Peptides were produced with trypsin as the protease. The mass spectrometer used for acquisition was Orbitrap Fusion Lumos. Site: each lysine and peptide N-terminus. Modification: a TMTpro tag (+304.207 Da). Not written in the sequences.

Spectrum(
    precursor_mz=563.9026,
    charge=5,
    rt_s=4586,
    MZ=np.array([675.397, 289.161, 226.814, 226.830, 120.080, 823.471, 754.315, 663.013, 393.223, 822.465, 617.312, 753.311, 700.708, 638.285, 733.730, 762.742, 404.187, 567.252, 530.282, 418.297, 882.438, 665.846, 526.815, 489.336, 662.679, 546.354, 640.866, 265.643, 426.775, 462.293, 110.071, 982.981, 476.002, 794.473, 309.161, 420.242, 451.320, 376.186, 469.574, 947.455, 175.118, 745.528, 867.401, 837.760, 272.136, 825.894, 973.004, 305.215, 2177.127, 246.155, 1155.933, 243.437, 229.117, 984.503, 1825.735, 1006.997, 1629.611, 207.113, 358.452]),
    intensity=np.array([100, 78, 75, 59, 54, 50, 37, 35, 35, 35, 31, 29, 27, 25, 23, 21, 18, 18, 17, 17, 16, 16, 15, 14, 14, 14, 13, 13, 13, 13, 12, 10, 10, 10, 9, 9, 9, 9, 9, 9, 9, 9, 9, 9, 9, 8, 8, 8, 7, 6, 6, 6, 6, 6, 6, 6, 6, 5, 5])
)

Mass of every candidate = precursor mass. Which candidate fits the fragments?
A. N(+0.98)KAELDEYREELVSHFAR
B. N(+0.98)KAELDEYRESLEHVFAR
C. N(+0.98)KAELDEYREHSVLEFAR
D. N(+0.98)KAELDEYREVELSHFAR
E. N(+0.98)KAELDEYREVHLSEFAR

A, peptide N(+0.98)KAELDEYREELVSHFAR. Ion matches (b and y): 19 for A, 12 for B, 11 for C, 17 for D and 11 for E.

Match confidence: secure
Fragment matches:
H immonium: 110.071
F immonium: 120.080
y1: 175.118
y2: 246.155
y4 2+: 265.643
cleaved tag: 305.215
y5 2+: 309.161
y3: 393.223
b1: 420.242
b2 2+: 426.775
b3 2+: 462.293
y11 3+: 469.574
b4 2+: 526.815
y4: 530.282
y5: 617.312
b6 2+: 640.866
b11 3+: 663.013
b12 3+: 700.708
b13 3+: 733.730
b14 3+: 762.742
y13 2+: 825.894
y14 2+: 882.438